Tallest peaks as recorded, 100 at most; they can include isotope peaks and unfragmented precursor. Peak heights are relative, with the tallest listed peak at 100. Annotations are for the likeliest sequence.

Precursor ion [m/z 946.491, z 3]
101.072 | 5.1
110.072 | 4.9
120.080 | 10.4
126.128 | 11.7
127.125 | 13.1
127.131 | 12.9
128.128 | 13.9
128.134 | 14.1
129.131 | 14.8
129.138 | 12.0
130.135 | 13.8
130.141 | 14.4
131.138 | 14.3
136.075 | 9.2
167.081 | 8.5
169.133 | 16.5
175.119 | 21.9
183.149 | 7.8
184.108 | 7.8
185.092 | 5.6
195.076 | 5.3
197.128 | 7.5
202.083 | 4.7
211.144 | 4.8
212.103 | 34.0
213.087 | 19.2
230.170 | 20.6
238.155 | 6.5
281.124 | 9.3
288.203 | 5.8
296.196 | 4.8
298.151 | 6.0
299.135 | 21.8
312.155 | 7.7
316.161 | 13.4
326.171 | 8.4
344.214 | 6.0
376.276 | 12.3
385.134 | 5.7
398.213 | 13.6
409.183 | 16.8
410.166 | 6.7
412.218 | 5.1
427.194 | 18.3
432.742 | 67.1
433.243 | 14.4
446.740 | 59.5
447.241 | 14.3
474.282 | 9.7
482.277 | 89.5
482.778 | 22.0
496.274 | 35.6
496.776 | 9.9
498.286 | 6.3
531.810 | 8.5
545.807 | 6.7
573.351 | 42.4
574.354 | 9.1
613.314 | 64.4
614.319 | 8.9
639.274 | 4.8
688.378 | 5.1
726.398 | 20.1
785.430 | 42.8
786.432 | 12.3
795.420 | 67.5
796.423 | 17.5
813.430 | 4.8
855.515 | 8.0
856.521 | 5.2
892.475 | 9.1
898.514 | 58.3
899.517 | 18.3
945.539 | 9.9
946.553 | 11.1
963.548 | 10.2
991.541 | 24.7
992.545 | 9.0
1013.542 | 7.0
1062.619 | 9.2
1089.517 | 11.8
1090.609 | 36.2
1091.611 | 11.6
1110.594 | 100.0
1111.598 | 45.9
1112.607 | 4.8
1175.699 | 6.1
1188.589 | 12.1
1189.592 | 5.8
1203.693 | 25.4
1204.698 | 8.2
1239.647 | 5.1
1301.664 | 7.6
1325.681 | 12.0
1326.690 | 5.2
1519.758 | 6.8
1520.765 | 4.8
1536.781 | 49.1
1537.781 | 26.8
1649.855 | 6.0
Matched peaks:
* 175.119 = y1+ +R
* 288.203 = y2+ +L
* 474.282 = y3+ +W
* 573.351 = y4+ +V
* 688.378 = y5+ +D
* 785.430 = y6+ +P
* 898.514 = y7+ +L
* 1013.542 = y8+ +D
* 1110.594 = y9+ +P
* 1325.681 = y11+ +SQ
* 1536.781 = y13+ +PN
* 1649.855 = y14+ +L
* 344.214 = b2+ +(+229.16)-GG
* 498.286 = b4+ +PG
* 613.314 = b5+ +D
* 726.398 = b6+ +I
* 1089.517 = b9+ +S(+79.97)PV
* 1188.589 = b10+ +V
* 1301.664 = b11+ +L
* 1519.758 = y13-NH3+
* 795.420 = b7-H3PO4+
* 892.475 = b8-H3PO4+
* 991.541 = b9-H3PO4+
* 1090.609 = b10-H3PO4+
* 1203.693 = b11-H3PO4+
* 169.133 = int PV-CO
* 183.149 = int LP-CO
* 184.108 = int PN-CO
* 185.092 = int PD-CO
* 197.128 = int PV
* 202.083 = int NS
* 211.144 = int LP
* 212.103 = int PN
* 213.087 = int PD
* 281.124 = int PNS-H2O
* 296.196 = int PVV
* 299.135 = int PNS
* 312.155 = int PDV
* 326.171 = int PDL
* 412.218 = int LPNS
* 427.194 = int PNSQ
* 639.274 = int PNSQPD
* 101.072 = Q immonium
* 230.170 = tag ion
* 126.128 = reporter ion
* 127.125 = reporter ion
* 127.131 = reporter ion
* 128.128 = reporter ion
* 128.134 = reporter ion
* 129.131 = reporter ion
* 129.138 = reporter ion
* 130.135 = reporter ion
* 130.141 = reporter ion
* 131.138 = reporter ion
* 574.354 = y4+ iso1
* 614.319 = b5+ iso1
* 786.432 = y6+ iso1
* 796.423 = b7-H3PO4+ iso1
* 899.517 = y7+ iso1
* 992.545 = b9-H3PO4+ iso1
* 1091.611 = b10-H3PO4+ iso1
* 1111.598 = y9+ iso1
* 1112.607 = y9+ iso2
* 1189.592 = b10+ iso1
* 1204.698 = b11-H3PO4+ iso1
* 1326.690 = y11+ iso1
* 1520.765 = y13-NH3+ iso1
* 1537.781 = y13+ iso1
Interpretation: (+229.16)-GGPGDIS(+79.97)PVVLPNSQPDLPDVWLR
Conf.: almost certain
Alternatives: none found
Monoisotopic mass: 2836.4364 Da | Explained intensity: 70% | Backbone bonds with an ion: 17 of 23 | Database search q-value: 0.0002 | Neutral mass: 2836.451 Da | Stretches of unproven order: G1-G2, P3-G4, S7-V9, P12-N13, S14-Q15

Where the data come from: Organism of origin: Rattus norvegicus. Sample details: strain: INS-1E; material: cell lysate; medium: Krebs-Ringer bicarbonate HEPES buffer; extract: TiO2 phosphopeptide-enriched; multiplexed conditions: high glucose 16.7 mM and low glucose 2.5 mM at 5, 30 and 60 min. Digestion protease: trypsin. Data acquired on LTQ Orbitrap Elite.